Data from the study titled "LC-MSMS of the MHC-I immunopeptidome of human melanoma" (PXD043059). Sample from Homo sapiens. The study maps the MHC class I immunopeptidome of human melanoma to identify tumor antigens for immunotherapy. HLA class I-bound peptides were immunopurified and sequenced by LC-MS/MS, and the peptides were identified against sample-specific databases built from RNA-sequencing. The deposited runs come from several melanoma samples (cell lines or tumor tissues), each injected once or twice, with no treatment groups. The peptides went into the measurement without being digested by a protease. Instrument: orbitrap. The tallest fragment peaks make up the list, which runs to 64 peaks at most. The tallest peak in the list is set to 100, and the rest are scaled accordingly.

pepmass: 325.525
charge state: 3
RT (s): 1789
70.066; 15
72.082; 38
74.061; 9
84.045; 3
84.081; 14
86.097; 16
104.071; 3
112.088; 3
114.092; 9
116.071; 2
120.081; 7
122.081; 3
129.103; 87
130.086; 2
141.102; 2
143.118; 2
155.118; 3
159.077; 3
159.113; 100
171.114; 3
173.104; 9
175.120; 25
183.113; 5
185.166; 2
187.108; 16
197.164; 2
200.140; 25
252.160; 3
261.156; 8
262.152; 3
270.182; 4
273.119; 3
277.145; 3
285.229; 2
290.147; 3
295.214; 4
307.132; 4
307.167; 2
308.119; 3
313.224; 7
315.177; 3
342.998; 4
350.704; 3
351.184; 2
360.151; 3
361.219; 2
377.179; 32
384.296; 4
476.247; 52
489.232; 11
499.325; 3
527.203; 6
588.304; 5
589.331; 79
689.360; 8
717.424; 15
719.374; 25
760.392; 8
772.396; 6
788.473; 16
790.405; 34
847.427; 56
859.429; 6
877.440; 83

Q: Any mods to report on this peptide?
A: The answer is no.

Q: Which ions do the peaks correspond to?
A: imm V 72.082, imm K-NH3 84.081, imm L/I 86.097, imm R-NH3 112.088, internal-VA-CO 143.118, a2 159.113, internal-VA 171.114, y1 175.120, b2 187.108, internal-AK 200.140, y2-NH3 273.119, y2 290.147, internal-AKI 313.224, y6-NH3++ 350.704, y3-NH3 360.151, y3 377.179, y4 476.247, b5 499.325, y5 589.331, y6 717.424, y7 788.473

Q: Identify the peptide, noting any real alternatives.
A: SVAKIVSDR (0.99)

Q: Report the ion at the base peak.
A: Peak at m/z 159.113, assigned a2: the first 2 residues (SV), charge 1+, minus CO.

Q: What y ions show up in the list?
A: y1, y2, y3, y4, y5, y6 and y7.

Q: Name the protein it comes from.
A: Tuberin (TSC2, P49815), residues 1698 to 1706.